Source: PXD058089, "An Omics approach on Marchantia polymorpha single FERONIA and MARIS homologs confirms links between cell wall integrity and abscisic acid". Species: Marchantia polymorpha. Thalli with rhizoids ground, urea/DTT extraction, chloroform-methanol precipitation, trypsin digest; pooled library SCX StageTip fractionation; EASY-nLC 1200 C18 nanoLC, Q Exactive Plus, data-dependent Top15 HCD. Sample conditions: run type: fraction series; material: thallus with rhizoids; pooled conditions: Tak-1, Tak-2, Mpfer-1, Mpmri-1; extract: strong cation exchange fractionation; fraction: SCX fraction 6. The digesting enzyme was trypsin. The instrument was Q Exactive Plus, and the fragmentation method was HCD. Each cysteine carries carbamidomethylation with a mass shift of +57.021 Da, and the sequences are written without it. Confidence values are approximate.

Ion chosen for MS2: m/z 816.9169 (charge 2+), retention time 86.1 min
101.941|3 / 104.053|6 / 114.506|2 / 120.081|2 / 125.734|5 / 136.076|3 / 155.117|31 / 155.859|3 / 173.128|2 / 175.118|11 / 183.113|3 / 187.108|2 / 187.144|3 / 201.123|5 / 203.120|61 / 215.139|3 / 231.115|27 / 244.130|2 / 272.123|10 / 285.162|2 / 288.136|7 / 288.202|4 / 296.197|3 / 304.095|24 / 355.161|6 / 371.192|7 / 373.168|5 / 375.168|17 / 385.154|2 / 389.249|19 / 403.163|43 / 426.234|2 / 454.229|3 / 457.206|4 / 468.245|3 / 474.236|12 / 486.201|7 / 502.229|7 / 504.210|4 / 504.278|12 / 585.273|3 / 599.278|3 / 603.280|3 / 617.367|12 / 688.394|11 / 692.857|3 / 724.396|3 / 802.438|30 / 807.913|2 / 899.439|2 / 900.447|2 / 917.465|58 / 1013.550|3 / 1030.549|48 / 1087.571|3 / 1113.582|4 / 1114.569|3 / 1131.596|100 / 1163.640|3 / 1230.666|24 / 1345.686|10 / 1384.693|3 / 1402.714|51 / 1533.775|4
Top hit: VMGDVTLDNALDTLR
Confidence: 99%
Modifications: none | Mass error: +0.2 ppm | Intensity explained: 83% | Protein's organism: Marchantia polymorpha | Precursor neutral mass: 1631.819 Da | Order not fixed by the main ion series: V1-M2, A10-L11
Peak assignments: 104.053 = imm M | 173.128 = int VT-CO | 175.118 = y1 | 183.113 = int VT-H2O | 187.144 = int TL-CO | 201.123 = int VT | 203.120 = a2 | 215.139 = int TL | 231.115 = b2 | 272.123 = int GDV | 288.136 = b3 | 288.202 = y2 | 304.095 = int MGD | 373.168 = int GDVT | 375.168 = a4 | 385.154 = b4-H2O | 389.249 = y3 | 403.163 = b4 | 474.236 = a5 | 502.229 = b5 | 504.278 = y4 | 585.273 = b6-H2O | 603.280 = b6 | 688.394 = y6 | 692.857 = y13-H2O 2+ | 802.438 = y7 | 807.913 = parent-H2O 2+ | 900.447 = y8-NH3 | 917.465 = y8 | 1030.549 = y9 | 1113.582 = y10-H2O | 1114.569 = y10-NH3 | 1131.596 = y10 | 1230.666 = y11 | 1345.686 = y12 | 1384.693 = y13-H2O | 1402.714 = y13